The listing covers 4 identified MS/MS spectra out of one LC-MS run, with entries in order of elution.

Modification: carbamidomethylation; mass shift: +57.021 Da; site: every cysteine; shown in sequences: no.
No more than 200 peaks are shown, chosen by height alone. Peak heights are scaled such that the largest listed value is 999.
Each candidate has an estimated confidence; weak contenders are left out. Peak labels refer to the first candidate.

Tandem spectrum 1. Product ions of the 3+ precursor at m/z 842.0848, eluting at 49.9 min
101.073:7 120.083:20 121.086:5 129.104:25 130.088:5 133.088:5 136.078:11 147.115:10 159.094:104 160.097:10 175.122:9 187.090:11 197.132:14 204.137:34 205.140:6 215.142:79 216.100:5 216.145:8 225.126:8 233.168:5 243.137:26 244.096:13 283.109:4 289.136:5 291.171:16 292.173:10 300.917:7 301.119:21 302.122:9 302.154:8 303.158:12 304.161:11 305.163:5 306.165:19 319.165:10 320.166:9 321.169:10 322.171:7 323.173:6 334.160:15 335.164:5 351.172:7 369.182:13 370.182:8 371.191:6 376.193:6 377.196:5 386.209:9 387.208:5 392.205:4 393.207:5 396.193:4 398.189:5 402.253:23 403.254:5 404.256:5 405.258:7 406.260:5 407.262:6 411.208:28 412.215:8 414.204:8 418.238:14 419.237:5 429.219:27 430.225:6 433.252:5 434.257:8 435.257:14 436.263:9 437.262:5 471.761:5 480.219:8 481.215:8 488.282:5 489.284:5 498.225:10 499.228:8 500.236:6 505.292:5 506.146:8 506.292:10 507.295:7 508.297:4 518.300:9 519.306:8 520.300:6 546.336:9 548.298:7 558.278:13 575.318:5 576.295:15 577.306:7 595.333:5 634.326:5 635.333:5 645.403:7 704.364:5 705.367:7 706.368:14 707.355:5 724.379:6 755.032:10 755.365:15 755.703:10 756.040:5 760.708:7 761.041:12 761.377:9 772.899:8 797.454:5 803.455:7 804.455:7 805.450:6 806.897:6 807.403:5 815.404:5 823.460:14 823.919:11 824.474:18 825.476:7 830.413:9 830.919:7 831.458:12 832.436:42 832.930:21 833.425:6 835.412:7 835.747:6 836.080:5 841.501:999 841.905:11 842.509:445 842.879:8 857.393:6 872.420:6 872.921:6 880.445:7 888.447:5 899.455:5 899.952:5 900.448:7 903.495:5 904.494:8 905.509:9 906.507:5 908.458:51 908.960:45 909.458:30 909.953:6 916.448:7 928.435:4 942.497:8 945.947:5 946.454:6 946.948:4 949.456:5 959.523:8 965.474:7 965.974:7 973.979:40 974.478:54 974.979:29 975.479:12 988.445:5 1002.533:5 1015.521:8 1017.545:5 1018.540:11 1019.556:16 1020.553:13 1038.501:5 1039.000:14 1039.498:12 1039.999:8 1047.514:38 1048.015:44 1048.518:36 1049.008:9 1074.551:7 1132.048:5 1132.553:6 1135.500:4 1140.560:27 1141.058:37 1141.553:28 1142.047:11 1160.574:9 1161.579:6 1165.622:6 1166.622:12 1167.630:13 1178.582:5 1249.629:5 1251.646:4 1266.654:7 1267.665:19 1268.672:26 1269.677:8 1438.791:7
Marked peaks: 147.12 (y1 +K) | 204.14 (y2 +G) | 319.17 (y3 +D) | 418.24 (y4 +V) | 546.34 (y5 +K) | 645.40 (y6 +V) | 959.52 (y9 +QGE) | 1074.55 (y10 +D) | 772.90 (y14^2) | 830.41 (y15^2 +D) | 908.46 (y17^2 +GV) | 973.98 (y18^2 +M) | 1047.51 (y19^2 +F) | 1140.56 (y20^2 +W) | 760.71 (y20^3) | 243.14 (b2 +EI) | 429.22 (b3 +W) | 576.30 (b4 +F) | 129.10 (y1-18) | 130.09 (y1-17) | 942.50 (y9-17) | 899.46 (y17-18^2) | 965.47 (y18-17^2) | 1038.50 (y19-18^2) | 1039.00 (y19-17^2) | 1132.05 (y20-17^2) | 225.13 (b2-18) | 411.21 (b3-18) | 558.28 (b4-18) | 215.14 (a2) | 548.30 (a4) | 835.41 (precursor-18^3) | 216.10 (internal DQ-28) | 244.10 (internal DQ) | 301.12 (internal DQG) | 306.17 (internal WF-28) | 334.16 (internal WF) | 414.20 (internal QGEV) | 101.07 (imm Q) | 120.08 (imm F) | 159.09 (imm W) | 121.09 (imm F isotope) | 160.10 (imm W isotope) | 205.14 (y2 isotope) | 216.15 (a2 isotope) | 302.12 (internal DQG isotope) | 335.16 (internal WF isotope) | 412.22 (b3-18 isotope) | 430.23 (b3 isotope) | 761.04 (y20^3 isotope) | 761.38 (y20^3 2nd isotope) | 830.92 (y15^2 isotope) | 835.75 (precursor-18^3 isotope) | 836.08 (precursor-18^3 2nd isotope) | 899.95 (y17-18^2 isotope) | 900.45 (y17-18^2 2nd isotope) | 908.96 (y17^2 isotope) | 909.46 (y17^2 2nd isotope) | 909.95 (y17^2 3rd isotope) | 965.97 (y18-17^2 isotope) | 974.48 (y18^2 isotope) | 974.98 (y18^2 2nd isotope) | 975.48 (y18^2 3rd isotope) | 1039.50 (y19-17^2 isotope) | 1040.00 (y19-17^2 2nd isotope) | 1048.02 (y19^2 isotope) | 1048.52 (y19^2 2nd isotope) | 1132.55 (y20-17^2 isotope) | 1141.06 (y20^2 isotope) | 1141.55 (y20^2 2nd isotope) | 1142.05 (y20^2 3rd isotope)
Likeliest peptide: EIWFMGVDRDQADQGEVKVDGK selected as M+2
How sure: 99%
PTMs: none
Calculated monoisotopic mass: 2521.1907 Da
Species: Brochothrix thermosphacta
Stretches of unproven order: E1-I2, G6-V7, R9-A12, Q14-E16

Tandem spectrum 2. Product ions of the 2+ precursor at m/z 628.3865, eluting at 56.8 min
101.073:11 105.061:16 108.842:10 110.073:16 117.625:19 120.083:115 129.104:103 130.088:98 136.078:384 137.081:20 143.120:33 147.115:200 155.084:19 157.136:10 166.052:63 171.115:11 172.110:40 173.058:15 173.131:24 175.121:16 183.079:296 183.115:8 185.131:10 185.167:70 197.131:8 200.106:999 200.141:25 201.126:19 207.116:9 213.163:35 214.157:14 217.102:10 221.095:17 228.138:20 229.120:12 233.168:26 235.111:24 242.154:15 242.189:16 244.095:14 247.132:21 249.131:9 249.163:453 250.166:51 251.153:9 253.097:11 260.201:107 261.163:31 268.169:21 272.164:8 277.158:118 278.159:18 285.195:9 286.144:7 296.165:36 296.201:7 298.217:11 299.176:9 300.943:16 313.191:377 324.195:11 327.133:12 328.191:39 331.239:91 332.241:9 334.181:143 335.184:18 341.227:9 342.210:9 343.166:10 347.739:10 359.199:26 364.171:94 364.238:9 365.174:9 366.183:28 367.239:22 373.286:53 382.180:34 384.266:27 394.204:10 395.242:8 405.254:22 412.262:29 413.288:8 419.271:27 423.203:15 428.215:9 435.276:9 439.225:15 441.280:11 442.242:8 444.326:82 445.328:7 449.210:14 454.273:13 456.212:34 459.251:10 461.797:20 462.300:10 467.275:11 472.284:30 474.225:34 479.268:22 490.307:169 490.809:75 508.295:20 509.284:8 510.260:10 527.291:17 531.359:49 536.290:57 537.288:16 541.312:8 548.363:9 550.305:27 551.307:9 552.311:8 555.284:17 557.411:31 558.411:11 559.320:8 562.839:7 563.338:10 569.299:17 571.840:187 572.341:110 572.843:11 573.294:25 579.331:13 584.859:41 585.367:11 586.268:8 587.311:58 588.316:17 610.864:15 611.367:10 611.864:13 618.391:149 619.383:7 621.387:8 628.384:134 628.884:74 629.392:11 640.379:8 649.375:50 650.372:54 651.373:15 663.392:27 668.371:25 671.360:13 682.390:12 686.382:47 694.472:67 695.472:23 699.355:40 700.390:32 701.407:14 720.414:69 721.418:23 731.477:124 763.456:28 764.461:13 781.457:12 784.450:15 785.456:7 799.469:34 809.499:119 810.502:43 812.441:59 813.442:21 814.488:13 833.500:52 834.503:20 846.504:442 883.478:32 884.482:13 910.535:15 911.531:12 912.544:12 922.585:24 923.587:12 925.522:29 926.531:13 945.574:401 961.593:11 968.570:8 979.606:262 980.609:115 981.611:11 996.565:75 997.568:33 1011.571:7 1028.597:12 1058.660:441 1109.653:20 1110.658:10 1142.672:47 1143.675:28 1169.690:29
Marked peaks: 147.12 (y1 +K) | 260.20 (y2 +L) | 331.24 (y3 +A) | 444.33 (y4 +I) | 557.41 (y5 +L) | 694.47 (y6 +H) | 347.74 (y6^2) | 809.50 (y7 +D) | 405.25 (y7^2) | 922.59 (y8 +I) | 461.80 (y8^2) | 979.61 (y9 +G) | 490.31 (y9^2) | 1142.67 (y10 +Y) | 571.84 (y10^2) | 277.16 (b2 +LY) | 334.18 (b3 +G) | 699.36 (b6 +IDH) | 812.44 (b7 +L) | 925.52 (b8 +I) | 996.57 (b9 +A) | 1109.65 (b10 +L) | 129.10 (y1-18) | 130.09 (y1-17) | 242.19 (y2-18) | 961.59 (y9-18) | 562.84 (y10-18^2) | 249.16 (a2) | 671.36 (a6) | 784.45 (a7) | 968.57 (a9) | 619.38 (precursor-18^2) | 628.38 (precursor^2) | 286.14 (internal GID) | 298.22 (internal LIA) | 364.24 (internal HLI) | 366.18 (internal IDH) | 423.20 (internal GIDH) | 435.28 (internal HLIA) | 449.21 (internal YGID) | 479.27 (internal IDHL) | 110.07 (imm H) | 136.08 (imm Y) | 137.08 (imm Y isotope) | 250.17 (a2 isotope) | 278.16 (b2 isotope) | 332.24 (y3 isotope) | 335.18 (b3 isotope) | 445.33 (y4 isotope) | 462.30 (y8^2 isotope) | 490.81 (y9^2 isotope) | 558.41 (y5 isotope) | 563.34 (y10-18^2 isotope) | 572.34 (y10^2 isotope) | 572.84 (y10^2 2nd isotope) | 628.88 (precursor^2 isotope) | 695.47 (y6 isotope) | 785.46 (a7 isotope) | 810.50 (y7 isotope) | 813.44 (b7 isotope) | 923.59 (y8 isotope) | 926.53 (b8 isotope) | 980.61 (y9 isotope) | 981.61 (y9 2nd isotope) | 997.57 (b9 isotope) | 1110.66 (b10 isotope) | 1143.68 (y10 isotope)
Likeliest peptide: LYGIDHLIALK
How sure: 99%
PTMs: none
Calculated monoisotopic mass: 1254.7336 Da
Mass error: +19.8 ppm
Stretches of unproven order: none

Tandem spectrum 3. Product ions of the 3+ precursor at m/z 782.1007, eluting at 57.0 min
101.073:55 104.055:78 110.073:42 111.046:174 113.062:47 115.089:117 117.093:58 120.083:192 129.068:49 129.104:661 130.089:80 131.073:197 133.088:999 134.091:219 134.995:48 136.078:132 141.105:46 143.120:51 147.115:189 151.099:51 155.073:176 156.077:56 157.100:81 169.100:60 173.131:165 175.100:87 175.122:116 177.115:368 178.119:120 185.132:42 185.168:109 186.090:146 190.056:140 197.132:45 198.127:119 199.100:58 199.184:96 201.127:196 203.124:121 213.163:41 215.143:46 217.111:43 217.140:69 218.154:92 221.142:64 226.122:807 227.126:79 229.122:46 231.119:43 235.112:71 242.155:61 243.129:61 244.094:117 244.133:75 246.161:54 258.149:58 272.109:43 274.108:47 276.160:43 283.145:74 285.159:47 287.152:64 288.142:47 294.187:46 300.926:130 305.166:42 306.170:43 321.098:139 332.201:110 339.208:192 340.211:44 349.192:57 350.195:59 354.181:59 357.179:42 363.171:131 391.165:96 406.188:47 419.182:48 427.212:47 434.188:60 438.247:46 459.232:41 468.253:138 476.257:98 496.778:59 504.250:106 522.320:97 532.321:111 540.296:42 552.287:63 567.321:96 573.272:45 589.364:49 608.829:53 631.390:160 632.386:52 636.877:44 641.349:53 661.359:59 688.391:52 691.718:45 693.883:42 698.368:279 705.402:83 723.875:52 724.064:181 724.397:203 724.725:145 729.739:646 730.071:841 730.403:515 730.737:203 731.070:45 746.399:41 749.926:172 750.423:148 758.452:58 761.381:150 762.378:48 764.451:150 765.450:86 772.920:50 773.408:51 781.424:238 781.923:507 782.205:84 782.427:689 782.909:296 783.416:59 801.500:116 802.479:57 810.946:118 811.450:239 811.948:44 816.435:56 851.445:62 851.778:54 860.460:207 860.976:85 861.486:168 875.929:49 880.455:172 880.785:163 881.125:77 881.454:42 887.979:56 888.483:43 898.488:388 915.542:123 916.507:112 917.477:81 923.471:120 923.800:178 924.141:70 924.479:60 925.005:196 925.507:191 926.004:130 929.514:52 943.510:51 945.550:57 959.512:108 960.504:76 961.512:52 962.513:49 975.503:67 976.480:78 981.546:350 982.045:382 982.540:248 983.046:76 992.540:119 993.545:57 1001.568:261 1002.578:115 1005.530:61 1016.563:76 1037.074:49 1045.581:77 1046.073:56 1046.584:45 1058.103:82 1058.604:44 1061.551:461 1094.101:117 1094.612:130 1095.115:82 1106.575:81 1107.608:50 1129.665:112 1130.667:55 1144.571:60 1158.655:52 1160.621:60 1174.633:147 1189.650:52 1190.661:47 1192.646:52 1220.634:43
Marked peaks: 147.12 (y1 +K) | 218.15 (y2 +A) | 332.20 (y3 +N) | 532.32 (y5 +TV) | 631.39 (y6 +V) | 801.50 (y8 +GI) | 915.54 (y9 +N) | 522.32 (y10^2 +K) | 1158.66 (y11 +D) | 693.88 (y13^2 +DI) | 810.95 (y15^2 +SF) | 925.01 (y17^2 +EV) | 981.55 (y18^2 +I) | 1045.58 (y19^2 +Q) | 1094.10 (y20^2 +P) | 729.74 (y20^3) | 157.10 (b2 +GV) | 130.09 (y1-17) | 201.13 (y2-17) | 258.15 (y5-17^2) | 1037.07 (y19-17^2) | 705.40 (b7-18) | 129.10 (a2) | 285.16 (internal NGI) | 339.21 (internal PQI) | 468.25 (internal PQIE) | 567.32 (internal PQIEV) | 101.07 (imm Q) | 120.08 (imm F) | 340.21 (internal PQI isotope) | 730.07 (y20^3 isotope) | 730.40 (y20^3 2nd isotope) | 730.74 (y20^3 3rd isotope) | 811.45 (y15^2 isotope) | 811.95 (y15^2 2nd isotope) | 925.51 (y17^2 isotope) | 926.00 (y17^2 2nd isotope) | 982.05 (y18^2 isotope) | 982.54 (y18^2 2nd isotope) | 983.05 (y18^2 3rd isotope) | 1046.07 (y19^2 isotope) | 1046.58 (y19^2 2nd isotope) | 1094.61 (y20^2 isotope) | 1095.12 (y20^2 2nd isotope)
Likeliest peptide: GVPQIEVSFDIDKNGIVTVNAK selected as M+1
How sure: 90%
PTMs: none
Calculated monoisotopic mass: 2342.2482 Da
Species: Brochothrix thermosphacta
Stretches of unproven order: G1-V2, E6-V7, S8-F9, D10-I11, G15-I16, T18-V19

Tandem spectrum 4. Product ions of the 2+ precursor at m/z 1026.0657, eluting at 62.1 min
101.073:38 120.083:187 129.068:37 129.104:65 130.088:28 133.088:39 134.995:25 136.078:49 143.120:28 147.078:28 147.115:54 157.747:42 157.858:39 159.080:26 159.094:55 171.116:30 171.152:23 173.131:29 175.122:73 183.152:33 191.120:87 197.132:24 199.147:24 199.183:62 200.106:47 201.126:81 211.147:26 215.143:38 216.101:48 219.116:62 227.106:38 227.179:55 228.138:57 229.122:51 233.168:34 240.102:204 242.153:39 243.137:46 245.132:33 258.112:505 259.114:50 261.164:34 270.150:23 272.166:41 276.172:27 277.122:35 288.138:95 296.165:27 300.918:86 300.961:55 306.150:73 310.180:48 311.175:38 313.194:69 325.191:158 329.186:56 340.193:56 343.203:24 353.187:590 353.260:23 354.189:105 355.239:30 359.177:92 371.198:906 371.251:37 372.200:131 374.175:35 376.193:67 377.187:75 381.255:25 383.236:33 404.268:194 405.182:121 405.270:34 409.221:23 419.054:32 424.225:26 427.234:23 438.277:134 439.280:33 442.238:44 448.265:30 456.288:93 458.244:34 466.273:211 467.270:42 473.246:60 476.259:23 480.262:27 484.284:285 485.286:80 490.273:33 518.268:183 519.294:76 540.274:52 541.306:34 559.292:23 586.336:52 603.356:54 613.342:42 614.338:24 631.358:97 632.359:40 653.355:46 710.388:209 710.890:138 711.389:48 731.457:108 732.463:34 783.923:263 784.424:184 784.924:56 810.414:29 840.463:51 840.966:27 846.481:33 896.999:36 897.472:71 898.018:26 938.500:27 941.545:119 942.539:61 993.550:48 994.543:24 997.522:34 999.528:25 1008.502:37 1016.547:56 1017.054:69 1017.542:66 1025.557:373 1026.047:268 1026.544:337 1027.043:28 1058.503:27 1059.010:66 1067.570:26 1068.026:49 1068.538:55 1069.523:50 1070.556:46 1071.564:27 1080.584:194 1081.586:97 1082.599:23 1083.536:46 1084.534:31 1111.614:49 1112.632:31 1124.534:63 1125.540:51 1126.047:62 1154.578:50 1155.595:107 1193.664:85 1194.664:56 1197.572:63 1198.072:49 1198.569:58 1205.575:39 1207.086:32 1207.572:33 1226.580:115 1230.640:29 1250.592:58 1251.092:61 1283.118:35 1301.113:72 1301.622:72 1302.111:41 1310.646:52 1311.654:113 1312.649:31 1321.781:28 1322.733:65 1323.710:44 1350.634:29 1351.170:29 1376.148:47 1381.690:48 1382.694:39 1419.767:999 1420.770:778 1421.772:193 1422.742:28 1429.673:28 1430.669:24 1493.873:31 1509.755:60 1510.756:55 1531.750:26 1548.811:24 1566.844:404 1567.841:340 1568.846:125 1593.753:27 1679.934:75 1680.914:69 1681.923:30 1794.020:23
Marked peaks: 175.12 (y1 +R) | 276.17 (y2 +T) | 404.27 (y3 +K) | 519.29 (y4 +D) | 731.46 (y6 +LV) | 846.48 (y7 +D) | 993.55 (y8 +F) | 1080.58 (y9 +S) | 1193.66 (y10 +I) | 1419.77 (y12 +PE) | 710.39 (y12^2) | 1566.84 (y13 +F) | 783.92 (y13^2) | 1679.93 (y14 +I) | 840.46 (y14^2) | 897.00 (y15^2 +L) | 258.11 (b2 +EQ) | 371.20 (b3 +L) | 484.28 (b4 +I) | 631.36 (b5 +F) | 938.50 (b16^2) | 1548.81 (y13-18) | 240.10 (b2-18) | 353.19 (b3-18) | 466.27 (b4-18) | 613.34 (b5-18) | 343.20 (a3) | 456.29 (a4) | 603.36 (a5) | 1016.55 (precursor-18^2) | 1025.56 (precursor^2) | 173.13 (internal IS-28) | 199.18 (internal LI-28) | 201.13 (internal IS) | 215.14 (internal EI-28) | 227.11 (internal PE) | 227.18 (internal LI) | 229.12 (internal DL) | 233.17 (internal IF-28) | 242.15 (internal QL) | 243.14 (internal EI) | 245.13 (internal FP) | 261.16 (internal IF) | 340.19 (internal PEI) | 355.24 (internal QLI) | 374.18 (internal FPE) | 376.19 (internal FDL) | 101.07 (imm Q) | 120.08 (imm F) | 259.11 (b2 isotope) | 354.19 (b3-18 isotope) | 372.20 (b3 isotope) | 405.27 (y3 isotope) | 485.29 (b4 isotope) | 632.36 (b5 isotope) | 710.89 (y12^2 isotope) | 711.39 (y12^2 2nd isotope) | 732.46 (y6 isotope) | 784.42 (y13^2 isotope) | 784.92 (y13^2 2nd isotope) | 840.97 (y14^2 isotope) | 1017.05 (precursor-18^2 isotope) | 1081.59 (y9 isotope) | 1194.66 (y10 isotope) | 1420.77 (y12 isotope) | 1421.77 (y12 2nd isotope) | 1567.84 (y13 isotope) | 1568.85 (y13 2nd isotope)
Likeliest peptide: EQLIFPEISFDLVDKTR selected as M+1
How sure: 99%
PTMs: none
Calculated monoisotopic mass: 2049.0783 Da
Species: Brochothrix thermosphacta
Stretches of unproven order: E1-Q2, P6-E7, L12-V13

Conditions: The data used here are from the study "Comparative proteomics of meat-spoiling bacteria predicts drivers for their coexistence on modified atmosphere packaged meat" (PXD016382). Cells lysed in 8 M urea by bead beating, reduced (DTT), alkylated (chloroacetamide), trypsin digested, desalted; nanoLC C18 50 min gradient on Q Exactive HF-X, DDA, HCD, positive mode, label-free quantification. Digestion protease: trypsin. Spectra were acquired by HCD fragmentation; the instrument was Q Exactive HF-X.